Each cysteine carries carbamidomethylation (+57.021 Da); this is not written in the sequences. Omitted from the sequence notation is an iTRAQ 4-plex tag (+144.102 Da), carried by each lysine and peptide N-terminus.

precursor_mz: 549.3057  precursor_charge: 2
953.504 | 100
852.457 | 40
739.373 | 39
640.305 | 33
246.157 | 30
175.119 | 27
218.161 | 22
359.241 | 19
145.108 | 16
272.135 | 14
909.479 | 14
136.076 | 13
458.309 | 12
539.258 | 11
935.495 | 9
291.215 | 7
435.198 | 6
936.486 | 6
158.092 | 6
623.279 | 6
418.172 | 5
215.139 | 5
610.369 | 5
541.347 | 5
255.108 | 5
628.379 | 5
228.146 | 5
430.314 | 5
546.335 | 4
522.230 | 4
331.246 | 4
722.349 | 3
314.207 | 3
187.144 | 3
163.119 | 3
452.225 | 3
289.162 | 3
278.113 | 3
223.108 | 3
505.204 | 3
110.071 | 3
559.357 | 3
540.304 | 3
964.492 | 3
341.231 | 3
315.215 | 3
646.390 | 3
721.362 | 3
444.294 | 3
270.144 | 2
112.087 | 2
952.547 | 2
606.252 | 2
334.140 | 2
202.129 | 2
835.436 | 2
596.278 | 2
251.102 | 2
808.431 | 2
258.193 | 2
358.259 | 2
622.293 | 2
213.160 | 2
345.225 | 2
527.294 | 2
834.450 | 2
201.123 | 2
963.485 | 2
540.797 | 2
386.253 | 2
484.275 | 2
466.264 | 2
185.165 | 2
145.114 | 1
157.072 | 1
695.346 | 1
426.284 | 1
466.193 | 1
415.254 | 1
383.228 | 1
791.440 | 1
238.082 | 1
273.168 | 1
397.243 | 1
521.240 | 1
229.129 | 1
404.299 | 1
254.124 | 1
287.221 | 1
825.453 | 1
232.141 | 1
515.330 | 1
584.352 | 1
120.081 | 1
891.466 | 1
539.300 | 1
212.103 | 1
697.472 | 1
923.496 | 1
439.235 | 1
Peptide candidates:
  TIVTSYNR (confident, 99%)
Modifications: only the fixed ones
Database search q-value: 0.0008
Species: Mus musculus
Annotation:
ion	m/z
y7	852.457
y6	739.373
y5	640.305
b1	246.157
y1	175.119
a1	218.161
b2	359.241
whole tag	145.108
y2-NH3	272.135
immonium Y	136.076
b3	458.309
y4	539.258
y3-NH3	435.198
y1-NH3	158.092
y5-NH3	623.279
b4-H2O	541.347
b5-H2O	628.379
a3	430.314
y4-NH3	522.230
a2	331.246
y6-NH3	722.349
int IVT	314.207
y3	452.225
y2	289.162
int YN	278.113
int SY-CO	223.108
b4	559.357
precursor-H2O++	540.304
b2-H2O	341.231
b5	646.390
y6-H2O	721.362
immonium R-NH3	112.087
y7-NH3	835.436
int SY	251.102
y5-H2O	622.293
int IV	213.160
y7-H2O	834.450
int VT	201.123
precursor-NH3++	540.797
int IV-CO	185.165
int TSYN	466.193
b6-H2O	791.440
b7	923.496

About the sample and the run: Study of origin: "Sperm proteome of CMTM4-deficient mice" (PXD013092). Sampled organism(s): Mus musculus. Pooled sperm proteins reduced with DTT, alkylated with iodoacetamide, trypsin digested overnight, iTRAQ labelled; analysed on a Q Exactive. The peptides come from proteins digested with trypsin. MS used: Q Exactive.